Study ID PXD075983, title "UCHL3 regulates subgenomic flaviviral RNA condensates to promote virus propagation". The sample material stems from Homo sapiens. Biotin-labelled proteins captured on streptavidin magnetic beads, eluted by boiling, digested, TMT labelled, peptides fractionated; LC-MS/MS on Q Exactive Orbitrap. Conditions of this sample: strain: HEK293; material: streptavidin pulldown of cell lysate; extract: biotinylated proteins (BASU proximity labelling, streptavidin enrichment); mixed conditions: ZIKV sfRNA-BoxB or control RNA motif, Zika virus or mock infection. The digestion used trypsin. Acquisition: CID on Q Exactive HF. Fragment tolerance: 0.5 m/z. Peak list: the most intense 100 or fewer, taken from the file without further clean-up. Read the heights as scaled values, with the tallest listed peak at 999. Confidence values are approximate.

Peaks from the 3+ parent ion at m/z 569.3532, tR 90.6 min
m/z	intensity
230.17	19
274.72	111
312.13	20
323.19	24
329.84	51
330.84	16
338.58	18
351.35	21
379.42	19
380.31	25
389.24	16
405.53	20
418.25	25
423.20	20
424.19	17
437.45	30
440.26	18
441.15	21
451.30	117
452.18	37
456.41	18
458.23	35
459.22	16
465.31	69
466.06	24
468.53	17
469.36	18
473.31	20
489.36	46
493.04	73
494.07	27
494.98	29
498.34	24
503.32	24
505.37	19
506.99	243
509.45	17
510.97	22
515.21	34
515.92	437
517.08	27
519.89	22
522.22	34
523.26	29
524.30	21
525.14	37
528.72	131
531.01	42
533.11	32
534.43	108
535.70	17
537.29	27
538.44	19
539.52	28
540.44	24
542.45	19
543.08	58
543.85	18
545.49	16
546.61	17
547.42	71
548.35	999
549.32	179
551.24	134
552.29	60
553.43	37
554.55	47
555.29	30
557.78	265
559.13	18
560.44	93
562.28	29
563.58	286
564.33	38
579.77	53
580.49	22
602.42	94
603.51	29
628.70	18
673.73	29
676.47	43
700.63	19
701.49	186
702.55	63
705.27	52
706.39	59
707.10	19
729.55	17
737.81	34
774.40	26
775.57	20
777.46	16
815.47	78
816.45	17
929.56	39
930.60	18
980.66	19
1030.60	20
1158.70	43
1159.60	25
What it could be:
#1 (tmtpro)-LALVNNTQPK(tmtpro), 0.99
PTMs: a TMTpro tag on the N-terminus and a TMTpro tag on K10; Elemental formula: C64[13C]14H134N16[15N]4O21; Calculated mass: 1705.0384 Da; Precursor error: -0.3 ppm; Intensity explained: 54%; Protein match: Superkiller complex protein 3 (SKIC3, Q6PGP7); Residues: 1286-1295; Protein's organism: Homo sapiens; Measured neutral mass: 1705.038 Da; Stretches of unproven order: none
Identified fragments:
  274.72 y2++
  418.25 b1
  451.30 y1
  452.18 y1 isotope
  465.31 b6++
  489.36 b2
  503.32 y6++
  506.99 b7-H2O++
  515.92 b7++
  548.35 y2
  549.32 y2 isotope
  563.58 p-H2O+++
  602.42 b3
  603.51 b3 isotope
  676.47 y3
  701.49 b4
  702.55 b4 isotope
  815.47 b5
  816.45 b5 isotope
  929.56 b6
  930.60 b6 isotope
  1030.60 b7
  1158.70 b8
  1159.60 b8 isotope